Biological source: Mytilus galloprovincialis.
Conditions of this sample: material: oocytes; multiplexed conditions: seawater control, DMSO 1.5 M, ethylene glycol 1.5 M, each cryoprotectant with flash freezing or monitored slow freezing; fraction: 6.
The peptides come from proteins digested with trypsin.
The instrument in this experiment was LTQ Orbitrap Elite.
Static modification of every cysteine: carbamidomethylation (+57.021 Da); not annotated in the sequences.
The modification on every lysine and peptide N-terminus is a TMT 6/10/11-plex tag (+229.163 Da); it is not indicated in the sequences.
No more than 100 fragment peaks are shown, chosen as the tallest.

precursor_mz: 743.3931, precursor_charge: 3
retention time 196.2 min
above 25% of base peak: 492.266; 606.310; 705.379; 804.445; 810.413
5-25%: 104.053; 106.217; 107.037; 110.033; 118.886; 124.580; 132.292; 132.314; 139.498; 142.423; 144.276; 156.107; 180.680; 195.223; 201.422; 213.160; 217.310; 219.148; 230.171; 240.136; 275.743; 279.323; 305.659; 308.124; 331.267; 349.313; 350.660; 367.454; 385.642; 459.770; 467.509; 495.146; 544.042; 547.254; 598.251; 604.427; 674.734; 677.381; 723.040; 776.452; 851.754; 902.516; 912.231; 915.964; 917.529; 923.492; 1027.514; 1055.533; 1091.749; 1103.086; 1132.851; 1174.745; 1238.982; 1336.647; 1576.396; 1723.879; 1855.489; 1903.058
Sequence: FN(deam)GGVVIAADMLGSYGSLAR (0.90)
Chemical formula: C96[13C]4H159N24[15N]O30S | Precursor mass error: +2.9 ppm | Explained intensity: 48% | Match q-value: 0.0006 | Species: Mytilus galloprovincialis
Labelled peaks:
  104.053 Imm-M
  213.160 internal VI
  230.171 whole tag
  308.124 internal GSY
  492.266 b2
  606.310 b4
  677.381 a5
  705.379 b5
  776.452 a6
  804.445 b6
  810.413 y8
  917.529 b7
  923.492 y9